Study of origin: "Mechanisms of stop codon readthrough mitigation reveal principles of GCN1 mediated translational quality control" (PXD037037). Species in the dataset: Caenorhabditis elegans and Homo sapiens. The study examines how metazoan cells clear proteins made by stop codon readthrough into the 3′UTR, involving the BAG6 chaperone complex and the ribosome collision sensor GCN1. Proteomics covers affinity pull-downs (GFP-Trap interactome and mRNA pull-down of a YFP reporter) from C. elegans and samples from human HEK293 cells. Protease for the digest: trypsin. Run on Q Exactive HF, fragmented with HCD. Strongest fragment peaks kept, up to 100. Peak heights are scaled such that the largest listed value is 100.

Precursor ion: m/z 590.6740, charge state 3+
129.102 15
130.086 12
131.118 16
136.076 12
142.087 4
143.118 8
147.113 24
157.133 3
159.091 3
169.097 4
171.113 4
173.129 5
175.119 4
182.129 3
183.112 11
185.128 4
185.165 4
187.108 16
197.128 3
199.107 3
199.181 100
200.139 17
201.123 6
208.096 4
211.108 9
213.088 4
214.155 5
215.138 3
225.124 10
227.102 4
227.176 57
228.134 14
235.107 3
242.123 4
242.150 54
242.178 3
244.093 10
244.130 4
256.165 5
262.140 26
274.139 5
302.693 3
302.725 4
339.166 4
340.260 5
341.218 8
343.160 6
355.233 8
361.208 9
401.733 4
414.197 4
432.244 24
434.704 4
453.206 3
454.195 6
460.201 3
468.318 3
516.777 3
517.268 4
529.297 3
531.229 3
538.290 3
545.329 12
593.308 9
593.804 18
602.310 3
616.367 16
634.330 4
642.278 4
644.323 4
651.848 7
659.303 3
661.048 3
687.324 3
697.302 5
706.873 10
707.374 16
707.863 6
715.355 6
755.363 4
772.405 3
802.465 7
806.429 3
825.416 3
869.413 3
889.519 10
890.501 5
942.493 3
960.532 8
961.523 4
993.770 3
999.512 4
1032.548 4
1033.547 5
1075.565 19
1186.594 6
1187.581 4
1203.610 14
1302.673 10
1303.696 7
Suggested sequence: LLLQVQDASK[+58.0055]AIAVDK (likely)
Measured neutral mass: 1769.000 Da
Peak identities:
129.10: y1-H2O
130.09: y1-NH3
143.12: int. AV-CO
147.11: y1
157.13: int. AI-CO
171.11: int. AV
185.13: int. AI
199.18: a2
200.14: int. QV-CO
214.16: int. LQ-CO
227.18: b2
228.13: int. QV
242.15: int. LQ
244.09: int. QD
244.13: y2-H2O
256.17: int. AIA
262.14: y2
274.14: int. SK[+58.0055]
340.26: b3
341.22: int. LQV
343.16: int. VQD
355.23: int. LLQ
361.21: y3
401.73: y7 2+
414.20: int. VQDA
432.24: y4
460.20: int. DASK[+58.0055]
468.32: b4
538.29: y10 2+
545.33: y5
593.31: y11-H2O 2+
593.80: y11-NH3 2+
602.31: y11 2+
616.37: y6
651.85: y12 2+
706.87: y13-H2O 2+
707.37: y13-H2O 2+ 13C
802.47: y7
960.53: y9
1075.57: y10
1186.59: y11-NH3
1203.61: y11